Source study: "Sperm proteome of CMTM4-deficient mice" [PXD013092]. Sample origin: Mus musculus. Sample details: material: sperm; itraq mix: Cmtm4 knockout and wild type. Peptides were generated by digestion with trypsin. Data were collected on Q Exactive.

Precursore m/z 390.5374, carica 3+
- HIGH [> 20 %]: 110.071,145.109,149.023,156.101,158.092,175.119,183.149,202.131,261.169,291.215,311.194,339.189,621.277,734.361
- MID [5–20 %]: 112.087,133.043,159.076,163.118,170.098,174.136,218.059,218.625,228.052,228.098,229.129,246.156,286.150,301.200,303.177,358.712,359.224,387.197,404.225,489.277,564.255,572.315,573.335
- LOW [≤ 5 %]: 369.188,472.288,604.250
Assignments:
y1	175.119
y2	246.156
y3	303.177
y4	404.225
y5	564.255
y6	621.277
y7	734.361
b1	202.131
b2	339.189
b2++	170.098
b3++	218.625
y1-NH3	158.092
y2-NH3	229.129
y3-NH3	286.150
y4-NH3	387.197
y6-NH3	604.250
a1	174.136
a2	311.194
int. TG	159.076
int. GC(cam)	218.059
Imm-H	110.071
Imm-R-NH3	112.087
Imm-C(cam)	133.043
whole tag	145.109
Interpretation: (itraq4)-GHPLGC(cam)TGAR, 99%
PTMs: an iTRAQ 4-plex tag on the N-terminus and carbamidomethylation on C6 | Chemical formula: C45[13C]3H80N17[15N]O14S | Calculated monoisotopic mass: 1168.5893 Da | Mass error: +0.9 ppm | Observed mass: 1168.590 Da | Termini: one end was not made by the enzyme